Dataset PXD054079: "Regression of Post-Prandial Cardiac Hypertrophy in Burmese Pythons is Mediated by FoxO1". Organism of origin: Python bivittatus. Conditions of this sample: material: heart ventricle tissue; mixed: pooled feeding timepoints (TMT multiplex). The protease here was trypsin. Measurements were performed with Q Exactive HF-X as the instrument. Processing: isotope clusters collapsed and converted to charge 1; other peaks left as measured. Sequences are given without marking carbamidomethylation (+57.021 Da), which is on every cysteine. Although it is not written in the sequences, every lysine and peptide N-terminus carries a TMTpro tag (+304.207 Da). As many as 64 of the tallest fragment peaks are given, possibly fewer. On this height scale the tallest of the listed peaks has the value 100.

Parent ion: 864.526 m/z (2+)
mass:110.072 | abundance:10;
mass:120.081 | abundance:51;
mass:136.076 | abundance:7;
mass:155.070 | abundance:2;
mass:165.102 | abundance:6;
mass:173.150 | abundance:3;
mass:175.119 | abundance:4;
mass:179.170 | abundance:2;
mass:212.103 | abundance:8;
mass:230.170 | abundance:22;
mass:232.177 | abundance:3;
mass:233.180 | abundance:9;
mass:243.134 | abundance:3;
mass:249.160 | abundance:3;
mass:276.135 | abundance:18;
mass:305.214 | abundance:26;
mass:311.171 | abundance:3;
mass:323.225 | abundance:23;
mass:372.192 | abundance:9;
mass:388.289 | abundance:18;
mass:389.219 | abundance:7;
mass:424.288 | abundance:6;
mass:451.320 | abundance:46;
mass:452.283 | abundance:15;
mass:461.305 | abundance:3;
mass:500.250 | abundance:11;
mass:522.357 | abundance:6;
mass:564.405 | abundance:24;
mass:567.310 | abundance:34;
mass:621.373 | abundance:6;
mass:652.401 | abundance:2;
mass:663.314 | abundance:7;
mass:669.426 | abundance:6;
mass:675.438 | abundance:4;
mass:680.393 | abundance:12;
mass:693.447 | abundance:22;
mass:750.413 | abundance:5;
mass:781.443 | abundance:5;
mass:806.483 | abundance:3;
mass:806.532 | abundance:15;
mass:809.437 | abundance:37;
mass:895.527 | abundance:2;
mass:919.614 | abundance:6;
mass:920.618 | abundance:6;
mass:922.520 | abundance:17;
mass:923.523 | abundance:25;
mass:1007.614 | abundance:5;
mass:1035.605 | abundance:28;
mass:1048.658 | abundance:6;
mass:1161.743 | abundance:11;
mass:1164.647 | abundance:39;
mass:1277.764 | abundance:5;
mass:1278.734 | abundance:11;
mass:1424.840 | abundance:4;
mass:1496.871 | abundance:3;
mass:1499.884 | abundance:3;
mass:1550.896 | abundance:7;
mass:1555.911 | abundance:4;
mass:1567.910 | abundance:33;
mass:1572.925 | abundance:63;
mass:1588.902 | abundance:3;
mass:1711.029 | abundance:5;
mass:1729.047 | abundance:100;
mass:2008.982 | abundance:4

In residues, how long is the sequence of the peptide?
The peptide has 9 residues.

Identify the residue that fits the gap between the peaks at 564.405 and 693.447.
Taking the difference yields 129.042, in agreement with glutamate (E), residue mass 129.043.

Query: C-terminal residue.
Lysine (K).

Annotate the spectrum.
120.08: imm(F); 451.32: y1; 1164.65: b7; 809.44: b4; 567.31: b2; 1035.61: b6; 305.21: whole tag; 564.41: y2; 693.45: y3; 922.52: b5; 806.53: y4; 452.28: b1; 680.39: b3; 1161.74: y7; 920.62: y5 M+1; 919.61: y5; 1048.66: y6; 424.29: a1; 1007.61: a6; 781.44: a4; 675.44: y3-18; 243.13: internal-LE; 652.40: a3

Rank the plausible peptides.
  FDLELLEIK | 99%